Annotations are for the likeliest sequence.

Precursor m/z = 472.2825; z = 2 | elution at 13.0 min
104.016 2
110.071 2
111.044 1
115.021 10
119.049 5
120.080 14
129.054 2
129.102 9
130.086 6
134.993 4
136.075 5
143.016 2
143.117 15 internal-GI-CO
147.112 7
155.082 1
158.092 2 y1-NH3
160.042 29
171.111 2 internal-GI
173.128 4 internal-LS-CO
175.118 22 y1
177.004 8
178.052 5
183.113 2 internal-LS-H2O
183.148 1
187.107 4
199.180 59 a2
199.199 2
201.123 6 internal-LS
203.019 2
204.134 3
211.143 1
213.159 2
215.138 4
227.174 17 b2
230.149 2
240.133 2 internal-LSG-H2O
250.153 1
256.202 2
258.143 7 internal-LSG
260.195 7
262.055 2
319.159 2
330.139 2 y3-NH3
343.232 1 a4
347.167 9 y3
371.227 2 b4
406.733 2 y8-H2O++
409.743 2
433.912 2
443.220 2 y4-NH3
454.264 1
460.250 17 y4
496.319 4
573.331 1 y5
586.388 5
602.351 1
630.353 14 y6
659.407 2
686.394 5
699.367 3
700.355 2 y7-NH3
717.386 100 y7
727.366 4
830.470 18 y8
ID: ILSGILGDR, secure
PTMs: none
Monoisotopic mass: 942.5498 Da
Intensity explained: 64%
Cleavages seen: 7 of 8
Protein match: Protein transport protein SEC31 (sec31, Q55CT5)
Residues: 733-741
Neutral mass: 942.550 Da

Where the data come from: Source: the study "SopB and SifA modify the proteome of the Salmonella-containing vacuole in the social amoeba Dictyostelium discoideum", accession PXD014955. The study's record names Dictyostelium discoideum and Salmonella enterica subsp. enterica serovar Typhimurium str. 14028S. Sample details: fraction: gel slice 3. Enzymatic digestion was performed using trypsin. Recorded with HCD fragmentation (instrument: Q Exactive).